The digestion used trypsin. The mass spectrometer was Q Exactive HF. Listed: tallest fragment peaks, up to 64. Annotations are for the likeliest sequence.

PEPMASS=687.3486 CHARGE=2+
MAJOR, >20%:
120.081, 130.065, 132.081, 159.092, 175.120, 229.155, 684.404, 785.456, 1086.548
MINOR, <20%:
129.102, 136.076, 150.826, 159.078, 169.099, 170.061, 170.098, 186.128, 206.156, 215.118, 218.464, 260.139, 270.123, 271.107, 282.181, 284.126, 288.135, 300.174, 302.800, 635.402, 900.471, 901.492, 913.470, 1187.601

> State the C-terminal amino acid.
Arginine, R.

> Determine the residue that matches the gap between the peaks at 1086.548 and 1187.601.
The observed gap, 101.053, agrees with the residue mass of threonine (T), 101.048.

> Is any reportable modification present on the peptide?
No, none.

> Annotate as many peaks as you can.
175.120	y1+
684.404	y6+
785.456	y7+
900.471	y8+
1086.548	y9+
1187.601	y10+
288.135	b2+
270.123	b2-H2O+
260.139	a2+
169.099	internal PA
282.181	internal PAI
159.092	immonium W

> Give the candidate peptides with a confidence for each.
WTWDTPAIIDR (99%)

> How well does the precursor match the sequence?
The expected m/z is 687.3461, making the error +3.7 ppm.

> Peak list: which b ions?
b2.

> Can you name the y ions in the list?
y1, y6, y7, y8, y9 and y10.

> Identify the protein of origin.
chitinase (AFUA_3G07160, A4D9F7, Aspergillus fumigatus), residues 378 to 388 (other genes whose proteins hold it: 1).